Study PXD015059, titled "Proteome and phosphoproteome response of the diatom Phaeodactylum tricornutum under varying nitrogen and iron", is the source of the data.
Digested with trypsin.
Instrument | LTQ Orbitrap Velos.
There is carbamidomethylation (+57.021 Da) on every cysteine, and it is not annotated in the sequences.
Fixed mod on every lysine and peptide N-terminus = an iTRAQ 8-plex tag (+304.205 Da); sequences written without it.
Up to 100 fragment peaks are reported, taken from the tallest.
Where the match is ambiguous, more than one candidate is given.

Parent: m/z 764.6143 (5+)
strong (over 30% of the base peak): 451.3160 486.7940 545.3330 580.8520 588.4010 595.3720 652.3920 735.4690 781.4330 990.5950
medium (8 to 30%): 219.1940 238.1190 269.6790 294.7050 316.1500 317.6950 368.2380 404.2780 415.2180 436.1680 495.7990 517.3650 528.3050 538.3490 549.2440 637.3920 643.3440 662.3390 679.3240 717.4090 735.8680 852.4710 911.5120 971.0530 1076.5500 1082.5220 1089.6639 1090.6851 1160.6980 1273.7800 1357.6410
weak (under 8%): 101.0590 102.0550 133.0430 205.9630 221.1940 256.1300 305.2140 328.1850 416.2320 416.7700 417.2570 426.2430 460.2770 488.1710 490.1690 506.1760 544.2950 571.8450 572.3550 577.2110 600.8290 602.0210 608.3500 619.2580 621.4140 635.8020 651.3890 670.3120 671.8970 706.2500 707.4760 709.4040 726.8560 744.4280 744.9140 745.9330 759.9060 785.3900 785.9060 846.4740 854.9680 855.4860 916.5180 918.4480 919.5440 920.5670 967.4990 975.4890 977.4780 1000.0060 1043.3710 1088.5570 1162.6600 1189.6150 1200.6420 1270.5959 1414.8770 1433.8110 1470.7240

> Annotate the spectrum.
y1 +K at 451.3160 | y2 +S at 538.3490 | y2 2+ at 269.6790 | y3 +G at 595.3720 | y4 +G at 652.3920 | y5 +E at 781.4330 | y6 +A at 852.4710 | y7 +D at 967.4990 | y8 +D at 1082.5220 | y10 +ST at 1270.5959 | y10 2+ at 635.8020 | y11 +S at 1357.6410 | y11 2+ at 679.3240 | y12 +I at 1470.7240 | y12 2+ at 735.8680 | y13 2+ +V at 785.3900 | b1 +V at 404.2780 | b2 +L at 517.3650 | b3 +A at 588.4010 | b4 +F at 735.4690 | b6 +PS at 919.5440 | b7 +A at 990.5950 | b8 +V at 1089.6639 | b9 +A at 1160.6980 | b10 +L at 1273.7800 | b11 +C at 1433.8110 | y4-H2O 2+ at 317.6950 | y11-H2O 2+ at 670.3120 | y12-H2O 2+ at 726.8560 | a4 at 707.4760 | internal PSA-H2O at 238.1190 | internal PSA at 256.1300 | internal ISD at 316.1500 | internal DLV at 328.1850 | internal SDLV at 415.2180 | internal LCFQ at 549.2440 | Imm-E at 102.0550 | Imm-C(cam) at 133.0430 | cleaved tag at 305.2140

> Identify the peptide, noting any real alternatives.
VLAFPSAVALCFQIISDLVISSTDDAEGGSK (near certain)

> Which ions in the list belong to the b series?
b1, b2, b3, b4, b6, b7, b8, b9, b10 and b11.